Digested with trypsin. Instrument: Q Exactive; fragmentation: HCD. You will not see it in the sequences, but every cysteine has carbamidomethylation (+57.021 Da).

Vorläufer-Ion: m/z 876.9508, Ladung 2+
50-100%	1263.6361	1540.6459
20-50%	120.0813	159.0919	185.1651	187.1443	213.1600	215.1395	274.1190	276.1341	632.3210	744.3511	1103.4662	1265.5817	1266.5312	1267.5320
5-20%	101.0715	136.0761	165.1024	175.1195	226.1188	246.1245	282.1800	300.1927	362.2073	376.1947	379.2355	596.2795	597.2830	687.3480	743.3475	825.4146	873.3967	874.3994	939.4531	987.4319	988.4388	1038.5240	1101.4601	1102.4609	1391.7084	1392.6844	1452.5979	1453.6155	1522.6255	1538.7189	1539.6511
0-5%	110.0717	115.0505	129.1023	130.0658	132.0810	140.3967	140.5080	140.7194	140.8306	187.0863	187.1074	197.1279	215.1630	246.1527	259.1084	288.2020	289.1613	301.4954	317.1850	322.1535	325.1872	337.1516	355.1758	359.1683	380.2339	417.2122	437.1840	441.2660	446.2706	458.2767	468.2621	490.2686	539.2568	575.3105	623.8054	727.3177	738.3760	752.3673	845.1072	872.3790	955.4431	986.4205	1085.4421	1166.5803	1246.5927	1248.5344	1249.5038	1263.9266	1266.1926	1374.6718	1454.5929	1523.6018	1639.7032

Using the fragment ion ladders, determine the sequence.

The precursor at m/z 876.9508 with charge 2+ has a neutral mass of 1751.887 Da.

y series (read from the C-terminus; start 19.018, water plus a proton):
y1 175.1195: +156.1017 = R
y2 246.1527: +71.0332 = A
y4 446.2706: +200.1179 = perhaps L/I + S, or T + V (order unknown)
y5 575.3105: +129.0399 = E
y6 738.3760: +163.0655 = Y
y7 825.4146: +87.0386 = S
y8 939.4531: +114.0385 = N
y9 1038.5240: +99.0709 = V
y10 1166.5803: +128.0563 = Q
y11 1263.6361: +97.0558 = P
y12 1391.7084: +128.0723 = Q
Step from the final y ion to the whole peptide (MH+): 361.19 = unidentified residues

The b ions, taken from the N-terminus, build up from a proton (1.007):
b2 215.1395: +214.1322 = perhaps L/I + T (order unknown)
b3 362.2073: +147.0678 = F
b4 490.2686: +128.0613 = Q

These singly charged ions give only part of the sequence: <214.1322>FQPQVNSYE<200.1179>AR.

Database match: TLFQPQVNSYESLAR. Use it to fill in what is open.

214.1322: TL, 214.132 by calculation
200.1179: SL, 200.116 by calculation
Whole peptide: calculated 1751.884 Da, measured 1751.887.

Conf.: high, 99%
Fragment ions: y(1) = 175.1195, y(2) = 246.1527, y(4) = 446.2706, y(5) = 575.3105, y(6) = 738.3760, y(7) = 825.4146, y(8) = 939.4531, y(9) = 1038.5240, y(10) = 1166.5803, y(11) = 1263.6361, y(11)^2 = 632.3210, y(12) = 1391.7084, b(2) = 215.1395, b(3) = 362.2073, b(4) = 490.2686, y(11)-17 = 1246.5927, y(11)-17^2 = 623.8054, y(12)-17 = 1374.6718, y(12)-18^2 = 687.3480, b(2)-18 = 197.1279, a(2) = 187.1443, PQV internal = 325.1872, Q immonium = 101.0715, F immonium = 120.0813, Y immonium = 136.0761
Another precursor seems to contribute: LVSWYDNEFGYSNR, 2+, precursor 875.40. Ions: b(2) = 213.1600, y(2) = 289.1613, b(3) = 300.1927, y(3) = 376.1947, y(4) = 539.2568, y(5) = 596.2795, y(6) = 743.3475, y(9) = 1101.4601